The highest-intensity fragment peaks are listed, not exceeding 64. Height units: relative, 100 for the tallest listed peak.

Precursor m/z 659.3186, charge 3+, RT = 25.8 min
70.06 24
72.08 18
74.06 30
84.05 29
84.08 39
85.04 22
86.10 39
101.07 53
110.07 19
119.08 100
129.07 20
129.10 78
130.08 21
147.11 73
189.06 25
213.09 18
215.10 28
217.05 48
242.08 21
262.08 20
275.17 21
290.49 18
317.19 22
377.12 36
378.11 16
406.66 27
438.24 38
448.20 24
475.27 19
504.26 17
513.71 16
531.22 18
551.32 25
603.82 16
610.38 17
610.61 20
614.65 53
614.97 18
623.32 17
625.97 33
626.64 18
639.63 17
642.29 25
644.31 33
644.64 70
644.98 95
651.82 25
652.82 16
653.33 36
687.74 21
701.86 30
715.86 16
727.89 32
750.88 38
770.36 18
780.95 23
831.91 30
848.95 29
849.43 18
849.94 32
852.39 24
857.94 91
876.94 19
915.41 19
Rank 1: TC[+57.0215]DVVVKLPDM[+15.9949]ILYQK with a calcium ion in place of two protons (+37.947 Da) (unlocalised) [0.40]
Neutral mass: 1974.934 Da
Matched peaks: 147.11: y1, 74.06: y1^2+, 275.17: y2, 438.24: y3, 551.32: y4, 651.82: y10^2+, 857.94: y14^2+, 262.08: b2, 377.12: b3, 915.41: b15^2+, 129.10: y1-H2O, 130.08: y1-NH3, 848.95: y14-H2O^2+, 849.43: y14-NH3^2+, 653.33: prec-H2O^3+, 70.06: immonium P, 72.08: immonium V, 84.05: immonium Q-NH3, 84.08: immonium K-NH3, 86.10: immonium L/I, 101.07: immonium Q, 849.94: y14-NH3^2+ M+1

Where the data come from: Proteolysis: trypsin. MS/MS fragmentation: CID.